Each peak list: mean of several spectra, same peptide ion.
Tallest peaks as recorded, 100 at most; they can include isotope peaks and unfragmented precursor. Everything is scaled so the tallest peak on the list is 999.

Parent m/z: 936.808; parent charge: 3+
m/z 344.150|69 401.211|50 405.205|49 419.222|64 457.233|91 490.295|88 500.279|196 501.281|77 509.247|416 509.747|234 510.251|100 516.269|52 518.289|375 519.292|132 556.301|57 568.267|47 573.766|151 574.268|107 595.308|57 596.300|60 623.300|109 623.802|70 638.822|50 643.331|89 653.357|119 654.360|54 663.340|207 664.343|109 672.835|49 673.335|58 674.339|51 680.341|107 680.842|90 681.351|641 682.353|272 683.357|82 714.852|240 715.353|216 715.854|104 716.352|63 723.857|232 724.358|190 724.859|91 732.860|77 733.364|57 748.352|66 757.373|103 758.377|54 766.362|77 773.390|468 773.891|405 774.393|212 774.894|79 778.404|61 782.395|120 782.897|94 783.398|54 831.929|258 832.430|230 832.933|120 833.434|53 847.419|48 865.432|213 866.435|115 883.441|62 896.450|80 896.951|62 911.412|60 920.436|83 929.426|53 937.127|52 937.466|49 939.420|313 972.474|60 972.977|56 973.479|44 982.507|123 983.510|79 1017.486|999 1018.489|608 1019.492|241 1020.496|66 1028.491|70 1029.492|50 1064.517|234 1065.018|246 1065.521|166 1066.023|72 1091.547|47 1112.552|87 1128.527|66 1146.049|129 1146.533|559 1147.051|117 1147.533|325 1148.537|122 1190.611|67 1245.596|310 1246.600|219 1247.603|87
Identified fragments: 344.150: y3, 457.233: y4, 556.301: y5, 643.331: y6, 757.373: y7, 920.436: y8, 1017.486: y9, 509.247: y9^2, 1146.533: y10, 573.766: y10^2, 1245.596: y11, 623.300: y11^2, 672.835: y12^2, 972.474: y18^2, 1064.517: y20^2, 1146.049: y21^2, 419.222: b4, 518.289: b5, 681.351: b6, 778.404: b7, 865.432: b8, 1128.527: y10-H2O, 401.211: b4-H2O, 500.279: b5-H2O, 663.340: b6-H2O, 847.419: b8-H2O, 490.295: a5, 653.357: a6, 405.205: int. GFTV, 596.300: int. PSPQVS, 674.339: int. PYNSVL, 501.281: b5-H2O+i, 509.747: y9^2+i, 510.251: y9^2+2i, 519.292: b5+i, 574.268: y10^2+i, 623.802: y11^2+i, 654.360: a6+i, 664.343: b6-H2O+i, 673.335: y12^2+i, 682.353: b6+i, 683.357: b6+2i, 758.377: y7+i, 866.435: b8+i, 972.977: y18^2+i, 973.479: y18^2+2i, 1018.489: y9+i, 1019.492: y9+2i, 1020.496: y9+3i, 1065.018: y20^2+i, 1065.521: y20^2+2i, 1066.023: y20^2+3i, 1147.533: y10+i, 1148.537: y10+2i, 1246.600: y11+i, 1247.603: y11+2i
Shortlist:
#1 LGFTVYPSPQVSTSVVEPYNSVLSTH, very high
Calculated mass: 2807.4018 Da
Bond coverage: 15 of 25

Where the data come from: Organism: Zea mays. The experiment used CID for fragmentation.